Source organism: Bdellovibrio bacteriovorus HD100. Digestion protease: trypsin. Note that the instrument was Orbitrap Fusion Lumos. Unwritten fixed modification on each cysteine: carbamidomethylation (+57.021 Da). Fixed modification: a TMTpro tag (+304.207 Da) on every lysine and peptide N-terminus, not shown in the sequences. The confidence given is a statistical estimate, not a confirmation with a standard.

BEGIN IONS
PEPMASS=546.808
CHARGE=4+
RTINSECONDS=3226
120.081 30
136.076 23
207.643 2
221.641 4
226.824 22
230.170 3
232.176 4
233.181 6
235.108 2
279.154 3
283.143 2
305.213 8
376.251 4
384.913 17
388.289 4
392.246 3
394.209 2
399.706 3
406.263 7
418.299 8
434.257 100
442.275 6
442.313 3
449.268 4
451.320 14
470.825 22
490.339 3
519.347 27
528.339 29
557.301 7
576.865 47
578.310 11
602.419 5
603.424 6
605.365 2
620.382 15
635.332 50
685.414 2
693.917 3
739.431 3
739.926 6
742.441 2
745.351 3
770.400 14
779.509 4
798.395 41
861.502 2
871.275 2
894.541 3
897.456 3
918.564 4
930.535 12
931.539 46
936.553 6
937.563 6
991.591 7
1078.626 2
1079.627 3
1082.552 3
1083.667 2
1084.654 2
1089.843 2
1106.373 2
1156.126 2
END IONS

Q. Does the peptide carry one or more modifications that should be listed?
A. The answer is no.

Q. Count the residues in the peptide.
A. Residues: 12.

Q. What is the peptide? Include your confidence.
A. SGEGYFSPDGKK
Certainty: very strong

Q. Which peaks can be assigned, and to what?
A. 451.320 y1, 442.313 y2(2+), 470.825 y3(2+), 528.339 y4(2+), 576.865 y5(2+), 384.913 y5(3+), 620.382 y6(2+), 693.917 y7(2+), 392.246 b1, 449.268 b2, 578.310 b3, 635.332 b4, 798.395 b5, 770.400 a5, 235.108 int FS, 120.081 immonium F, 136.076 immonium Y, 305.213 cleaved tag